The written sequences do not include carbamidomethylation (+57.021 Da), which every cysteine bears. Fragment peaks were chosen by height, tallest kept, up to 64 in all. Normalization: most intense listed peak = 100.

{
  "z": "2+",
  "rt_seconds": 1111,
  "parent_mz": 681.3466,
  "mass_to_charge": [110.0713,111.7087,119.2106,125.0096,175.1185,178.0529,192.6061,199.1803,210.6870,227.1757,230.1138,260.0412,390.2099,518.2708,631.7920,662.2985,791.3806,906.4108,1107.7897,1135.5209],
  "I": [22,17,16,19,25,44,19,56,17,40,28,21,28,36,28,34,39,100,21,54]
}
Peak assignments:
ion	m/z
y1	175.12
y3	390.21
y4	518.27
y6	791.38
y7	906.41
y9	1135.52
b2	227.18
a2	199.18
TQ internal	230.11
Match: LLTQDCLQQSR
P(correct): 99%
Calculated mass: 1360.6769 Da | Precursor mass error: +1.3 ppm | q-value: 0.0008 | Residues the ladder does not order: T3-Q4, C6-L7, Q9-S10

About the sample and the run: Proteolysis: trypsin. Acquisition was done on Q Exactive.